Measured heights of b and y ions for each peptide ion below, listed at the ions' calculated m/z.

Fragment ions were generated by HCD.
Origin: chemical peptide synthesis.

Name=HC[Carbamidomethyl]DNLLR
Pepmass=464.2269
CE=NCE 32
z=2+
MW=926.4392
mass/charge	Rel. Int.	annotation
175.119	26	y1
288.203	3	y2
298.097	16	b2
401.287	2	y3
413.124	4	b3
515.330	25	y4
527.167	6	b4
630.357	37	y5
640.251	11	b5
753.335	3	b6
790.388	100	y6

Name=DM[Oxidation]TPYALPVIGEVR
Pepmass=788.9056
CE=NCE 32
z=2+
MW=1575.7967
mass/charge	Rel. Int.	annotation
175.119	4	y1
263.070	37	b2
274.187	9	y2
364.117	15	b3
385.232	2	y7^2
460.251	9	y4
573.336	5	y5
607.351	5	y11^2
657.874	2	y12^2
672.404	2	y6
695.271	2	b6
769.457	100	y7
808.355	2	b7
882.541	26	y8
953.578	24	y9
1116.641	12	y10
1213.694	66	y11
1314.742	8	y12

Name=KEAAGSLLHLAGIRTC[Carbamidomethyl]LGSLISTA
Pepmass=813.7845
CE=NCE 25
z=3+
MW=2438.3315
mass/charge	Rel. Int.	annotation
191.103	56	y2
278.135	38	y3
391.219	6	y4
454.253	12	b9^2
510.795	19	b10^2
546.314	19	b11^2
646.356	38	y12^2
770.441	6	b8
896.499	12	b17^2
925.009	6	b18^2
968.525	31	b19^2
1025.067	100	b20^2
1081.609	94	b21^2
1091.621	6	b11
1125.125	38	b22^2
1156.126	6	y23^2

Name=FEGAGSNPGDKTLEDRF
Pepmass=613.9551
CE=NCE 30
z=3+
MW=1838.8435
mass/charge	Rel. Int.	annotation
166.086	8	y1
277.118	32	b2
322.187	7	y2
334.140	12	b3
405.177	1	b4
437.214	7	y3
540.770	2	y9^2
566.257	5	y4
589.296	24	y10^2
637.804	2	b13^2
646.318	6	y11^2
679.341	5	y5
689.833	5	y12^2
718.344	25	y13^2
753.863	10	y14^2
780.389	9	y6
782.374	100	y15^2
837.890	9	b16^2
846.895	16	y16^2
908.484	6	y7
1023.511	2	y8
1080.532	3	y9
1177.585	15	y10
1291.628	1	y11

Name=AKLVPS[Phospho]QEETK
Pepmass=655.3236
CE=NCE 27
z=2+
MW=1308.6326
mass/charge	Rel. Int.	annotation
147.113	9	y1
200.139	52	b2
248.160	15	y2
313.223	30	b3
377.203	4	y3
412.292	98	b4
449.681	5	y7^2
506.246	4	y4
619.805	4	y10^2
634.304	7	y5
898.355	100	y7
997.424	20	y8
1062.487	4	b9
1110.508	28	y9

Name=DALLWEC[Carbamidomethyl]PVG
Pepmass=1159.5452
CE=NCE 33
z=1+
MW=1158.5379
mass/charge	Rel. Int.	annotation
175.108	4	y2
187.071	9	b2
272.160	89	y3
300.155	90	b3
413.239	63	b4
432.191	100	y4
561.234	9	y5
599.319	35	b5
728.361	33	b6
747.313	9	y6
860.397	6	y7
888.392	22	b7

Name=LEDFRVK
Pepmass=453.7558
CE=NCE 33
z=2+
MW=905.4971
mass/charge	Rel. Int.	annotation
147.113	8	y1
243.134	19	b2
246.181	3	y2
275.179	4	y4^2
332.692	4	y5^2
358.161	4	b3
397.214	6	y6^2
402.282	6	y3
549.351	100	y4
661.330	5	b5
664.378	99	y5
760.399	2	b6
793.420	77	y6

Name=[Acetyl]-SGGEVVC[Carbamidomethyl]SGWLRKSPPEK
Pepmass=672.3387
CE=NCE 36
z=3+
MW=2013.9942
mass/charge	Rel. Int.	annotation
147.113	20	y1
187.071	31	b2
244.093	100	b3
373.135	39	b4
373.208	22	y3
470.261	60	y4
472.204	8	b5
557.293	8	y5
570.830	2	y9^2
571.272	2	b6
599.341	5	y10^2
642.857	20	y11^2
722.872	58	y12^2
772.406	58	y13^2
821.940	28	y14^2
841.489	4	y7
886.462	3	y15^2
943.483	4	y17^2
954.573	6	y8
1140.652	2	y9
1197.674	5	y10
1284.706	7	y11
1444.737	7	y12

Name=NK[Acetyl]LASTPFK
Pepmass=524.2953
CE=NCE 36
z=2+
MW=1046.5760
mass/charge	Rel. Int.	annotation
147.113	17	y1
285.156	77	b2
294.181	19	y2
391.234	100	y3
398.240	16	b3
469.277	2	b4
492.282	12	y4
579.314	15	y5
650.351	52	y6
763.435	67	y7
933.540	4	y8